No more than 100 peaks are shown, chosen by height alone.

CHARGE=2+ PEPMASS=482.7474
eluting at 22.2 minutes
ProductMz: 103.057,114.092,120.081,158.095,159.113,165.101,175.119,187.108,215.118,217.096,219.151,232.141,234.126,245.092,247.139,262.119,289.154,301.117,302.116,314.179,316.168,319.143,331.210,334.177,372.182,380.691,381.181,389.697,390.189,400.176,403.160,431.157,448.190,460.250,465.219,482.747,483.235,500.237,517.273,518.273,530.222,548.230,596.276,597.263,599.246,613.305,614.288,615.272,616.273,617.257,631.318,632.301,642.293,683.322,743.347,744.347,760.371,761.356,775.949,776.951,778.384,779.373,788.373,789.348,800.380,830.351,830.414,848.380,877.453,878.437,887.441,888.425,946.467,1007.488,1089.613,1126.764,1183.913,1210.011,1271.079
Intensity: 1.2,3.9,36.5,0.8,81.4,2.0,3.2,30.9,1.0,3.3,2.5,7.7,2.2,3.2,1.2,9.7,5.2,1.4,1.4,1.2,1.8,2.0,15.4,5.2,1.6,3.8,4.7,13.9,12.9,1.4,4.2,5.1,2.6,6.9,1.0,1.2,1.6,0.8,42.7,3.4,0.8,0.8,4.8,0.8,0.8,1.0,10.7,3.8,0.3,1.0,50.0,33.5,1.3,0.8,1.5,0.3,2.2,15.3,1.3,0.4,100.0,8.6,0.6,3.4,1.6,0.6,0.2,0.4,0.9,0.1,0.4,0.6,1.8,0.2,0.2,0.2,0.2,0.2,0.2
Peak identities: 175.119: y1, 232.141: y2, 331.210: y3, 460.250: y4, 517.273: y5, 631.318: y6, 778.384: y7, 389.697: y7^2, 877.453: y8, 187.108: b2, 334.177: b3, 158.095: y1-17, 215.118: y2-17, 314.179: y3-17, 613.305: y6-18, 614.288: y6-17, 760.371: y7-18, 761.356: y7-17, 380.691: y7-18^2, 381.181: y7-17^2, 316.168: b3-18, 617.257: b6-17, 159.113: a2, 482.747: prec^2, 234.126: FN-28 internal, 262.119: FN internal, 120.081: immonium F, 518.273: y5 isotope
Ranking:
1. SVFNGEVGR, probability 0.99
PTMs: none | Matched intensity: 78% | Bonds covered: 8 of 8 | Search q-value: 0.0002 | Protein: Legumin J (LOC101489055, A0A1S3E1N3) | Position in protein: 453-461 | Measured neutral mass: 963.480 Da

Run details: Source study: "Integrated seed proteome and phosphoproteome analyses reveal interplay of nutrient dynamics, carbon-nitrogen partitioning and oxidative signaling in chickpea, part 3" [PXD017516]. Organism: Cicer arietinum. Sample details: material: seed; extract: TiO2 phosphopeptide enrichment. The peptides come from proteins digested with trypsin. The peptides were measured on TripleTOF 6600.